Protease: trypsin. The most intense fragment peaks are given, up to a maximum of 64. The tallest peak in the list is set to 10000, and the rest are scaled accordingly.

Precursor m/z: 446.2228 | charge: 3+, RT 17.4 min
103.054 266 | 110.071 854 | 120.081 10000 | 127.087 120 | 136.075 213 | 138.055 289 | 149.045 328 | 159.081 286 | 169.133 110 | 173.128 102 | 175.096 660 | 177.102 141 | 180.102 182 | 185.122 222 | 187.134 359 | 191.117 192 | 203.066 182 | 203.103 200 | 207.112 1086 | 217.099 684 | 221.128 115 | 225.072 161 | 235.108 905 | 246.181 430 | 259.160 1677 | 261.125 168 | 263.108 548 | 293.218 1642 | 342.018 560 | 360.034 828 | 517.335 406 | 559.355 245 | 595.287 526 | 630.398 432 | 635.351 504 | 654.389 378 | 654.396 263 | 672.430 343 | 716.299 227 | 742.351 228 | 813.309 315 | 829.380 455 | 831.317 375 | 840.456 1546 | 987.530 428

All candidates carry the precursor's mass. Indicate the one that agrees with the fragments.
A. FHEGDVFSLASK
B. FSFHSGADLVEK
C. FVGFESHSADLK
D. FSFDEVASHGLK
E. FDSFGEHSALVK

FDSFGEHSALVK, candidate E. Matching b and y ions: 1 for A, 2 for B, 1 for C, 3 for D and 7 for E.

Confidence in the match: 99%
Peaks accounted for: 246.181 = y2 | 517.335 = y5 | 654.396 = y6 | 840.456 = y8 | 987.530 = y9 | 595.287 = y11(2+) | 263.108 = b2 | 235.108 = a2 | 203.066 = internal DS | 110.071 = imm(H) | 120.081 = imm(F)